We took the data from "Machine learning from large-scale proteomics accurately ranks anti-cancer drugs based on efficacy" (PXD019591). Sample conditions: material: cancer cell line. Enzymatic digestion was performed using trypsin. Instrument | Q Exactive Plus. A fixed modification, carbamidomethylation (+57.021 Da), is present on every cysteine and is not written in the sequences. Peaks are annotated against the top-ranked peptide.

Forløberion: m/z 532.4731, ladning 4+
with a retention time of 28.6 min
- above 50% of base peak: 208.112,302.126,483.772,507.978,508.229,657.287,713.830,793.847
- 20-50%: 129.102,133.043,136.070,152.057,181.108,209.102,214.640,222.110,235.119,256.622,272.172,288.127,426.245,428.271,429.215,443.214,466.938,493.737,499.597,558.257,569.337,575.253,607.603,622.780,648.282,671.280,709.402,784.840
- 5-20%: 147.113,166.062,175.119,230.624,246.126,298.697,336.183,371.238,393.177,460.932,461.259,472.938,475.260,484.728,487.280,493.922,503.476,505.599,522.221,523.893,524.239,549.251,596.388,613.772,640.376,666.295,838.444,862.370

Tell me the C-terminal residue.
R, arginine.

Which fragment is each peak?
175.119 -> y1 | 272.172 -> y2 | 428.271 -> y3 | 214.640 -> y3^2 | 336.183 -> y5^2 | 429.215 -> y7^2 | 493.737 -> y8^2 | 558.257 -> y9^2 | 622.780 -> y10^2 | 209.102 -> b2 | 443.214 -> b4 | 222.110 -> b4^2 | 302.126 -> b5^2 | 484.728 -> y8-H2O^2 | 549.251 -> y9-H2O^2 | 613.772 -> y10-H2O^2 | 657.287 -> y11-H3PO4^2 | 713.830 -> y12-H3PO4^2 | 793.847 -> y13-H3PO4^2 | 862.370 -> y14-H3PO4^2 | 393.177 -> b7-H3PO4^2 | 522.221 -> b9-H3PO4^2 | 181.108 -> a2 | 507.978 -> parent-H3PO4^4 | 235.119 -> PH internal | 508.229 -> PHCL internal | 133.043 -> imm(C(cam))

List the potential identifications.
HAPHCLS[+79.9663]EEEGEQDRPR, 99%

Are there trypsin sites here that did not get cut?
Count: 0.

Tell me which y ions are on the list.
y1, y2, y3, y5, y7, y8, y9 and y10.

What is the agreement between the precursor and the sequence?
A theoretical m/z of 532.4732 puts the error at -0.2 ppm.

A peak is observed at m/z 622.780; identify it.
m/z 622.780 is due to y10^2, that is, the last 10 residues (EEEGEQDRPR), charge 2+.